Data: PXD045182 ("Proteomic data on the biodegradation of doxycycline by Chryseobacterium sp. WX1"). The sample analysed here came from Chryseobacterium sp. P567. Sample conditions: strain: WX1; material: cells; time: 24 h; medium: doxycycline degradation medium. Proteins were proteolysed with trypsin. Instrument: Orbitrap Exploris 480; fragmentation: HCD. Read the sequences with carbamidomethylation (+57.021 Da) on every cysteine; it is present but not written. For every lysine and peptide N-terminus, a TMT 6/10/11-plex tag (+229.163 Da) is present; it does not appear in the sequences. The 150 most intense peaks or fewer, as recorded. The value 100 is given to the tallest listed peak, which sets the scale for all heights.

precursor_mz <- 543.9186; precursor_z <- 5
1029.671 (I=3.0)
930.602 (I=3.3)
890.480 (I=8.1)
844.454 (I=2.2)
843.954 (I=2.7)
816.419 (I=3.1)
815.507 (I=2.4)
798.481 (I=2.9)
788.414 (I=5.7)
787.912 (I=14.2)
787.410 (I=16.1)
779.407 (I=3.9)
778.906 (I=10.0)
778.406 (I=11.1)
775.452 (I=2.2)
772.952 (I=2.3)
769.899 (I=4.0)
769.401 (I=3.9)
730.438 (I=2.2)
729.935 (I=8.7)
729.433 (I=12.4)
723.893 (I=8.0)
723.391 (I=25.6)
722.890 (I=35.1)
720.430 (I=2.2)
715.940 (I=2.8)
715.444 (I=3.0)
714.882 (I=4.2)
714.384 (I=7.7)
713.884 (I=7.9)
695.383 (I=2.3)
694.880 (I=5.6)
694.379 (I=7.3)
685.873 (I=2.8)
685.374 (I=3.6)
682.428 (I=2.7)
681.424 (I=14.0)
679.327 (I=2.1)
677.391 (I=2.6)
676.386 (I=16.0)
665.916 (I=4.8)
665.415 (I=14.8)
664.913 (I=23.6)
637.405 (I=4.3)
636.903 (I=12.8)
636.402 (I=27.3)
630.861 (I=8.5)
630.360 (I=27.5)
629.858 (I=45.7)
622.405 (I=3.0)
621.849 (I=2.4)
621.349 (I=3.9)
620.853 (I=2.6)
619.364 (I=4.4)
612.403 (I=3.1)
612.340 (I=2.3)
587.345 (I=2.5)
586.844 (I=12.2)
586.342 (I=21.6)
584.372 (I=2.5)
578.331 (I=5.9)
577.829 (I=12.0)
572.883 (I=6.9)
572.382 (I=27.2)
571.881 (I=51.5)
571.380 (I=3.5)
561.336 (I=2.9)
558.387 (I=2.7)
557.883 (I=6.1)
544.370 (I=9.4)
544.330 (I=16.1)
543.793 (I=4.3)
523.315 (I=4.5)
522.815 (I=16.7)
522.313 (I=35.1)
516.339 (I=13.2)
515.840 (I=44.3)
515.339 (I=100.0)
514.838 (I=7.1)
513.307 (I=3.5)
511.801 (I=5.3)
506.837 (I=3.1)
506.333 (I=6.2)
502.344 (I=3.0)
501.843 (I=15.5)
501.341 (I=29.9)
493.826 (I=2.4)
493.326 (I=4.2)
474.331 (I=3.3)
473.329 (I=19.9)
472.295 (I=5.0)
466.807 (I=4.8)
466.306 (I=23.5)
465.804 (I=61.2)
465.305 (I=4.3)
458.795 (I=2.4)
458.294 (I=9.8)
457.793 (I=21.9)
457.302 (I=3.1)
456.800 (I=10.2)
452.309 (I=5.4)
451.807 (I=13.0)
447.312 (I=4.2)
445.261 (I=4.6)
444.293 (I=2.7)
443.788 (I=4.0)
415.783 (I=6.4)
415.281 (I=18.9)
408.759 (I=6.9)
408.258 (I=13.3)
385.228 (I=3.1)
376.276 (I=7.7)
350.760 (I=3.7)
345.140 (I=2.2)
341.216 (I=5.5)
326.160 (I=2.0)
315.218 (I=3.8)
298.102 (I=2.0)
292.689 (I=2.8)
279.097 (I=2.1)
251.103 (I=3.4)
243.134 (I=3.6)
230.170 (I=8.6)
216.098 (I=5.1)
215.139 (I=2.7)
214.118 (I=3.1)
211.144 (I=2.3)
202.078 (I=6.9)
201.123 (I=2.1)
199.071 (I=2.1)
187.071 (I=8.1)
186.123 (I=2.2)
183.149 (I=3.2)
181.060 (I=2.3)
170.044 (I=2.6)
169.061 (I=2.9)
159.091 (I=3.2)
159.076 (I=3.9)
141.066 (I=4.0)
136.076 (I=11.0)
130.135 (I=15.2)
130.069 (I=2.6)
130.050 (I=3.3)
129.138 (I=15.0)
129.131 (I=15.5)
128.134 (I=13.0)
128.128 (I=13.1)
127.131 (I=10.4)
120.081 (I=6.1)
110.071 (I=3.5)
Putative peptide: KIETVLEGESQEVWRPK
P(correct): 99%
Modifications: only the fixed ones | Precursor mass error: -0.3 ppm | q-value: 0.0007 | Observed mass: 2714.557 Da
Ion assignments:
- tag reporter, 127.13
- tag reporter, 128.13
- tag reporter, 128.13
- tag reporter, 129.13
- tag reporter, 129.14
- tag reporter, 130.14
- internal EG-CO, 159.08
- immonium W, 159.09
- internal EG-H2O, 169.06
- internal EG, 187.07
- internal TV, 201.12
- internal IE-CO, 215.14
- internal SQ, 216.10
- tag ion, 230.17
- internal IE, 243.13
- y3^2, 315.22
- internal ESQ, 345.14
- b2^2, 350.76
- y1, 376.28
- y4^2, 408.26
- y4^2 isotope, 408.76
- b3^2, 415.28
- b3^2 isotope, 415.78
- b4-H2O^2, 456.80
- b4-H2O^2 isotope, 457.30
- y5^2, 457.79
- y5^2 isotope, 458.29
- y5^2 2nd isotope, 458.80
- b4^2, 465.80
- b4^2 isotope, 466.31
- b4^2 2nd isotope, 466.81
- y2, 473.33
- y2 isotope, 474.33
- b5-H2O^2, 506.33
- b5-H2O^2 isotope, 506.84
- y6-H2O^2, 513.31
- b5^2, 515.34
- b5^2 isotope, 515.84
- b5^2 2nd isotope, 516.34
- y6^2, 522.31
- y6^2 isotope, 522.82
- y6^2 2nd isotope, 523.32
- b6^2, 571.88
- b6^2 isotope, 572.38
- b6^2 2nd isotope, 572.88
- y7-NH3^2, 577.83
- y7-NH3^2 isotope, 578.33
- y7^2, 586.34
- y7^2 isotope, 586.84
- y7^2 2nd isotope, 587.35
- y3-NH3, 612.40
- y8-H2O^2, 620.85
- y8-NH3^2, 621.35
- y8-NH3^2 isotope, 621.85
- y8^2, 629.86
- y8^2 isotope, 630.36
- y8^2 2nd isotope, 630.86
- b7^2, 636.40
- b7^2 isotope, 636.90
- b7^2 2nd isotope, 637.41
- b8^2, 664.91
- b8^2 isotope, 665.42
- b8^2 2nd isotope, 665.92
- y9-H2O^2, 685.37
- y9-H2O^2 isotope, 685.87
- y9^2, 694.38
- y9^2 isotope, 694.88
- y9^2 2nd isotope, 695.38
- y10-H2O^2, 713.88
- y10-H2O^2 isotope, 714.38
- y10-H2O^2 2nd isotope, 714.88
- b9-H2O^2, 720.43
- y10^2, 722.89
- y10^2 isotope, 723.39
- y10^2 2nd isotope, 723.89
- b9^2, 729.43
- b9^2 isotope, 729.94
- b9^2 2nd isotope, 730.44
- b10^2, 772.95
- y11-H2O^2, 778.41
- y11-H2O^2 isotope, 778.91
- y11-H2O^2 2nd isotope, 779.41
- y11^2, 787.41
- y11^2 isotope, 787.91
- y11^2 2nd isotope, 788.41
- y4-NH3, 798.48
- y4, 815.51
- y12^2, 843.95
- y12^2 isotope, 844.45
- b4, 930.60
- b5, 1029.67